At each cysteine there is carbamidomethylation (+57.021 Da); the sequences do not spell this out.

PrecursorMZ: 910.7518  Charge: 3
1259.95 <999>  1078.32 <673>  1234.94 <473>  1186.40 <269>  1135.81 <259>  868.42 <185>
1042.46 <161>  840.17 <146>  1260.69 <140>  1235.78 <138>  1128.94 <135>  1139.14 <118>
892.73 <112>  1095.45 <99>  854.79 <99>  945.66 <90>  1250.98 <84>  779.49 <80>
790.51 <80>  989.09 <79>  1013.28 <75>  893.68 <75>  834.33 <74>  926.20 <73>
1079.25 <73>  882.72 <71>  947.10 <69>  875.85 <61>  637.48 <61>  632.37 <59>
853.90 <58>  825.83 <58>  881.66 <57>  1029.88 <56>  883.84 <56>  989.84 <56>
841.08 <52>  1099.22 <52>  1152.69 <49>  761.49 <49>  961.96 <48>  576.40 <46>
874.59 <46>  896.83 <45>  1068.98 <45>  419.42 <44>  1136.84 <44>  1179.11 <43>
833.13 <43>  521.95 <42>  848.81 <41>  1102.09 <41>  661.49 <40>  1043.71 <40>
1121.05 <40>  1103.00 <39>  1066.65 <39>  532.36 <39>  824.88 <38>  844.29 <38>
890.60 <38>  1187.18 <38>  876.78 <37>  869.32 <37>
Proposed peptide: LVFTDPFFDHDTNDFEEELRPF
Estimated confidence: secure
PTMs: none; Precursor error: +1.8 ppm; Bond coverage: 10 of 21; Protein: Methylthioribose kinase (mtnK, O31663); Location: 180-201; Taxon: Bacillus subtilis; Precursor neutral mass: 2729.234 Da; Peptide ends: one end was not made by the enzyme
Assigned peaks: y4 532.36; b5 576.40; y5 661.49; y6 790.51; y13++ 824.88; y20+++ 840.17; y8 1066.65; y17++ 1078.32; y18++ 1135.81; y19++ 1186.40; b20++ 1234.94; y20-H2O++ or y20-NH3++ 1250.98; y20++ 1259.95

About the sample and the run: This one is from Bacillus subtilis subsp. subtilis str. 168. Conditions of this sample: strain: 168 trp+; material: cells (intracellular proteins); extract: Arg-C digest; method: LTQ Orbitrap Elite, CID. Ions fragmented via CID. Expect fragment mass errors of up to 0.5 m/z.